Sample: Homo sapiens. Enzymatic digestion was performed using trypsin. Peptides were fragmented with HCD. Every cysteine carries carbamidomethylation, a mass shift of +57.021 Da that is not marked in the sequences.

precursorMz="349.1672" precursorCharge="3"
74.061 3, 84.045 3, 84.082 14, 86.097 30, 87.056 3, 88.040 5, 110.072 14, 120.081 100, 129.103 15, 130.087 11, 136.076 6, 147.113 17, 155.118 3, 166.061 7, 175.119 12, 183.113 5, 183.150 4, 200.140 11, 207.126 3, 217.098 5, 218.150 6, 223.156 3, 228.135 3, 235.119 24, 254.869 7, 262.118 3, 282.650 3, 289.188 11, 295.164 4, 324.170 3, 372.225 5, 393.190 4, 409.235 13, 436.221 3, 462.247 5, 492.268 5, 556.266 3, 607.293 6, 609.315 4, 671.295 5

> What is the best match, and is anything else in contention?
FNIDM[Oxidation]PHR - 0.99

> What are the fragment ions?
86.097 -> imm. L/I, 87.056 -> imm. N, 88.040 -> imm. D, 110.072 -> imm. H, 120.081 -> imm. F, 175.119 -> y(1), 200.140 -> int(NI-28), 207.126 -> int(PH-28), 228.135 -> int(NI), 235.119 -> int(PH), 262.118 -> b(2), 409.235 -> y(3), 492.268 -> y(4)-64, 556.266 -> y(4), 607.293 -> y(5)-64, 671.295 -> y(5)

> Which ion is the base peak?
The annotation at m/z 120.081 is imm. F, which stands for the immonium ion of phenylalanine.

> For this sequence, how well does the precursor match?
The theoretical m/z is 349.1676, which gives an error of -1.3 ppm.

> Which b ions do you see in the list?
b2.

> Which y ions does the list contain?
y1, y3, y4 and y5.